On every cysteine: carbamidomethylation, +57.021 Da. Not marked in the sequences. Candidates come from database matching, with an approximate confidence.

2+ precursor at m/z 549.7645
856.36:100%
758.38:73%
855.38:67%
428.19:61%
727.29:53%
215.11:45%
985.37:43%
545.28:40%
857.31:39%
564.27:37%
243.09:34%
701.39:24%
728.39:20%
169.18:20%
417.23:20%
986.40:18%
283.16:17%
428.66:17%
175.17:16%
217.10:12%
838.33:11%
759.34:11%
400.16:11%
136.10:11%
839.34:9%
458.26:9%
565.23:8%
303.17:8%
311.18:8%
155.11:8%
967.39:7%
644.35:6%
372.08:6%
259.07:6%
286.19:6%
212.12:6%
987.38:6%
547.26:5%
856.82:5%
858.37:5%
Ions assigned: [(175.17, "y1+ +R"), (303.17, "y2+ +Q"), (417.23, "y3+ +N"), (564.27, "y4+ +F"), (727.29, "y5+ +Y"), (856.36, "y6+ +E"), (428.66, "y6++"), (985.37, "y7+ +E"), (243.09, "b2+ +IE"), (372.08, "b3+ +E"), (286.19, "y2-NH3+"), (400.16, "y3-NH3+"), (547.26, "y4-NH3+"), (838.33, "y6-H2O+"), (967.39, "y7-H2O+"), (215.11, "a2+"), (136.10, "immonium Y"), (565.23, "y4+ M+1"), (728.39, "y5+ M+1"), (986.40, "y7+ M+1")]
Top hit: IEEYFNQR
Confidence: 99%
Modifications: none; Error: +0.2 ppm; Matched intensity: 52%; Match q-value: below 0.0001; Protein match: peptidylprolyl isomerase (Tery_3559, Q10YN0); Measured neutral mass: 1097.514 Da

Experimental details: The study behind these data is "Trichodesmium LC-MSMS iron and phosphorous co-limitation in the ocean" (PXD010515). Source species: Trichodesmium erythraeum IMS101. Recorded for this sample: strain: IMS101. Cleaved with trypsin. Note that the instrument was Orbitrap Fusion. Fragment m/z values are accurate only to about 0.5.